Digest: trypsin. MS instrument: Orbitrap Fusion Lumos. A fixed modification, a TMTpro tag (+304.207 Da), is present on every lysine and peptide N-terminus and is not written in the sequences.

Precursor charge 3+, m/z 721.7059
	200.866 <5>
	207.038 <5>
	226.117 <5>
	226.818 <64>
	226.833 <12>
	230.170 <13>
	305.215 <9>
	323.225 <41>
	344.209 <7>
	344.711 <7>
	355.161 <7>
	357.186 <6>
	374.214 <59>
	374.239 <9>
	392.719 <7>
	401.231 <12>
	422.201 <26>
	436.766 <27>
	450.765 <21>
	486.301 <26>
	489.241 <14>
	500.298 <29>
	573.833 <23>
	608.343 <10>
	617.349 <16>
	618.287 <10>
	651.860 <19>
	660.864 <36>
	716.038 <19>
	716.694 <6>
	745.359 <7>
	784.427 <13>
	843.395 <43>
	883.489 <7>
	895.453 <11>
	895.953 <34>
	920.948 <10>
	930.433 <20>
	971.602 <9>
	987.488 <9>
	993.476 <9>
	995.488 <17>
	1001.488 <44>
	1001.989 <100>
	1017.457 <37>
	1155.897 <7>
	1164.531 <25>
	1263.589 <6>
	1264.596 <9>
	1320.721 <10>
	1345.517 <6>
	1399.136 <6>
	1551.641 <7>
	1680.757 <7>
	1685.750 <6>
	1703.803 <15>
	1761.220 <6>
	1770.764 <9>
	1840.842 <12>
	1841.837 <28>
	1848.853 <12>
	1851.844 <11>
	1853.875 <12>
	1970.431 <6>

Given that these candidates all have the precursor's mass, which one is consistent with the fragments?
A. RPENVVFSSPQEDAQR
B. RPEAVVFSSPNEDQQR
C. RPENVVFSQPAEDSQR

RPENVVFSSPQEDAQR, labeled A. Ion matches (b and y): 18 for A, 1 for B and 10 for C.

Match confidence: near certain, 99%
Peak labels:
ion	m/z
y3 +AQR	374.214
y4 +D	489.241
y5 +E	618.287
y7 +PQ	843.395
y7++	422.201
y8 +S	930.433
y9 +S	1017.457
y10 +F	1164.531
y11 +V	1263.589
b3++ +RPE	344.209
b4++ +N	401.231
b5++ +V	450.765
b6++ +V	500.298
b7++ +F	573.833
b8++ +S	617.349
b9 +S	1320.721
b9++	660.864
b13++	895.453
y3-NH3	357.186
b4-NH3	784.427
b4-NH3++	392.719
b5-NH3	883.489
b8-H2O++	608.343
b9-H2O++	651.860
p-NH3+++	716.038
internal-PQ	226.117
internal-PQE	355.161
tag ion	305.215
y11 M+1	1264.596